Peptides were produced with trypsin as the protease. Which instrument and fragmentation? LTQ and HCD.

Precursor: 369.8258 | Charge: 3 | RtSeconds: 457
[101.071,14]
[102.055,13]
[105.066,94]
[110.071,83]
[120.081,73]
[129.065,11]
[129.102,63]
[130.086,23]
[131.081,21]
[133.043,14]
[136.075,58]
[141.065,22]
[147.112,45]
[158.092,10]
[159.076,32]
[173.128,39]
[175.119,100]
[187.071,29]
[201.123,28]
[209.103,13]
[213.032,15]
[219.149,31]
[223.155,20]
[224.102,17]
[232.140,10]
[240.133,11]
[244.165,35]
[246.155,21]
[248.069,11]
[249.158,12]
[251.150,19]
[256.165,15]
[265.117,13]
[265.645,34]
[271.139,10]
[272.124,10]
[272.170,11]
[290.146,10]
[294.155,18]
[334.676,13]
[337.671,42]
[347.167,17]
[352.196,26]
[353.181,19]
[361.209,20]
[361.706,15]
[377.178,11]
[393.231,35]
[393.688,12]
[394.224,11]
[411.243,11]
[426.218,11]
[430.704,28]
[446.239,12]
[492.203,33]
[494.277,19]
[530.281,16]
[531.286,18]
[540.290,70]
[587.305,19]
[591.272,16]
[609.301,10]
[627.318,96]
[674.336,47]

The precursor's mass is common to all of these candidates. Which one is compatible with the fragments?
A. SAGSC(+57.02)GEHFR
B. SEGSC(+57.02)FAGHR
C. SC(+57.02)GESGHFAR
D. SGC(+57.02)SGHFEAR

The answer is C, SC(+57.02)GESGHFAR.

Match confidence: high, 99%
Explained peaks: Imm-E at 102.055, Imm-H at 110.071, Imm-F at 120.081, Imm-C(cam) at 133.043, y1-NH3 at 158.092, y1 at 175.119, y2 at 246.155, b2 at 248.069, y4^2+ at 265.645, y5^2+ at 294.155, y6^2+ at 337.671, y8^2+ at 430.704, y4 at 530.281, y5 at 587.305, y6 at 674.336